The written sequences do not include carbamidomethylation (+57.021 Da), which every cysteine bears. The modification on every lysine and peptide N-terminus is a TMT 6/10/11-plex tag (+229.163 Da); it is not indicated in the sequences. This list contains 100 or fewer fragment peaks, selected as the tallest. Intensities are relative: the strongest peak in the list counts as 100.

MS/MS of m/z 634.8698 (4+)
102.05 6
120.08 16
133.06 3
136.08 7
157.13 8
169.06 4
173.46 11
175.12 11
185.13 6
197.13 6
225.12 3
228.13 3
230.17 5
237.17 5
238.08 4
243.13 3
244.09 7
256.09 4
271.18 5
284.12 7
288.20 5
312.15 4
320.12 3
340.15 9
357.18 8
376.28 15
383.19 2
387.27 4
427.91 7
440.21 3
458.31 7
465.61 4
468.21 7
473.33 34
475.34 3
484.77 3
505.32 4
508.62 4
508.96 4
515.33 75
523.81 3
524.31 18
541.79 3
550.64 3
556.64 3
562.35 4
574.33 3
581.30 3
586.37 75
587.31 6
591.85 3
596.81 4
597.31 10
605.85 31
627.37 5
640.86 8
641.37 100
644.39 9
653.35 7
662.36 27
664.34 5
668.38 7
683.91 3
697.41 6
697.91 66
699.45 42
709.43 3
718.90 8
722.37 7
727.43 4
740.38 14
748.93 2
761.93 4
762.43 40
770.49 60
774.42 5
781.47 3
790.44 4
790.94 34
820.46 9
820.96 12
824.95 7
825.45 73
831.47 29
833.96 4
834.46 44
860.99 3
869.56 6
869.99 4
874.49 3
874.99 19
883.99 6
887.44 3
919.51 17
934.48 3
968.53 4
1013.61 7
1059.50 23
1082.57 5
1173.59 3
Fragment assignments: 102.05 imm(E) | 136.08 imm(Y) | 157.13 int(AL-CO) | 175.12 y1 | 185.13 int(AL) | 225.12 int(LE-H2O) | 228.13 int(GAV) | 230.17 whole tag | 243.13 int(LE) | 271.18 y2-NH3 | 288.20 y2 | 387.27 y3 | 458.31 y4 | 515.33 y5 | 524.31 b5 2+ | 586.37 y6 | 605.85 b6 2+ | 641.37 b7 2+ | 697.91 b8 2+ | 699.45 y7 | 762.43 b9 2+ | 770.49 y8 | 790.94 b10 2+ | 825.45 b11-H2O 2+ | 834.46 b11 2+ | 869.56 y9 | 874.99 b12-H2O 2+ | 883.99 b12 2+ | 919.51 b13 2+ | 1013.61 y11
First choice: EKPAYYALEGSVAIAGAVIR [confident, 99%]
Formula: C111[13C]8H192N26[15N]2O32
Monoisotopic mass: 2535.4467 Da
Error: +1.4 ppm
Explained intensity: 63%
Bonds covered: 15 of 19
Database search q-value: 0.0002
From protein: Glycerol kinase 2 (GK2, Q14410)
Residues: 311-330
Species: Homo sapiens
Precursor neutral mass: 2535.450 Da
Residues whose order the peaks leave open: E1-Y5

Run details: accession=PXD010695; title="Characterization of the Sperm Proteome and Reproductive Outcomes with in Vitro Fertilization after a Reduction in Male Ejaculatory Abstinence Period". The sample was obtained from Homo sapiens. The sample: material: sperm from semen; clinical group: normal. Digestion of the proteins employed trypsin. Precursors were fragmented using HCD; instrument: Orbitrap Fusion.